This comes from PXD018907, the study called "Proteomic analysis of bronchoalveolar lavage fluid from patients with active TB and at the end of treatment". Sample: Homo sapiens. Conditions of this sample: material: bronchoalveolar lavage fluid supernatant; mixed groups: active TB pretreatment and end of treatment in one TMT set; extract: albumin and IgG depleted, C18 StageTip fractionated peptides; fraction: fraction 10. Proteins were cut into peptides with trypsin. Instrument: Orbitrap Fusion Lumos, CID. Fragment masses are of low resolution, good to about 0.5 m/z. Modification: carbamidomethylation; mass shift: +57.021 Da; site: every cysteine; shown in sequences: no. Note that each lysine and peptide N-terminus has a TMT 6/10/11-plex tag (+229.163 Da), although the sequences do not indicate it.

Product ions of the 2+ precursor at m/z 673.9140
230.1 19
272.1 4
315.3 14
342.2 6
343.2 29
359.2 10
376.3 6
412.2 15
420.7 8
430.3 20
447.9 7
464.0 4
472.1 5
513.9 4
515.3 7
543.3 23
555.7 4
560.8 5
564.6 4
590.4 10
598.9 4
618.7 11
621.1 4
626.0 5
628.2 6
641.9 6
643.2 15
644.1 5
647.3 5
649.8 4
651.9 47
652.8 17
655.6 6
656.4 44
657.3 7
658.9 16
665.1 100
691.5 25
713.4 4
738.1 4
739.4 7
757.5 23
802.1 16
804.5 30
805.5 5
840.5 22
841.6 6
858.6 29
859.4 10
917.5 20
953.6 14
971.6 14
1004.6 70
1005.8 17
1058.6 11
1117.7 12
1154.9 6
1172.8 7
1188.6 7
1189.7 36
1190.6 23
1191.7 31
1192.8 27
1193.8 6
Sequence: LSLLTTLSNR
Estimated probability: 99%
Mods: only the fixed ones
Backbone bonds with an ion: 9 of 9
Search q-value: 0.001
Taxon: Homo sapiens
Peptide ends: one end was not made by the enzyme
Stretches of unproven order: none
Peaks accounted for:
230.1 19 unassigned
272.1 4 y2-NH3
315.3 14 a1
342.2 6 unassigned
343.2 29 b1
359.2 10 y3-NH3
376.3 6 y3
412.2 15 b2-H2O
420.7 8 unassigned
430.3 20 b2
447.9 7 unassigned
464.0 4 unassigned
472.1 5 unassigned
513.9 4 unassigned
515.3 7 unassigned
543.3 23 b3
555.7 4 unassigned
560.8 5 unassigned
564.6 4 unassigned
590.4 10 y5
598.9 4 unassigned
618.7 11 unassigned
621.1 4 unassigned
626.0 5 unassigned
628.2 6 unassigned
641.9 6 unassigned
643.2 15 unassigned
644.1 5 unassigned
647.3 5 unassigned
649.8 4 unassigned
651.9 47 unassigned
652.8 17 unassigned
655.6 6 unassigned
656.4 44 b4
657.3 7 b4 isotope
658.9 16 unassigned
665.1 100 prec-H2O++
691.5 25 y6
713.4 4 unassigned
738.1 4 unassigned
739.4 7 b5-H2O
757.5 23 b5
802.1 16 unassigned
804.5 30 y7
805.5 5 y7 isotope
840.5 22 b6-H2O
841.6 6 b6-H2O isotope
858.6 29 b6
859.4 10 b6 isotope
917.5 20 y8
953.6 14 b7-H2O
971.6 14 b7
1004.6 70 y9
1005.8 17 y9 isotope
1058.6 11 b8
1117.7 12 unassigned
1154.9 6 unassigned
1172.8 7 b9
1188.6 7 unassigned
1189.7 36 unassigned
1190.6 23 unassigned
1191.7 31 unassigned
1192.8 27 unassigned
1193.8 6 unassigned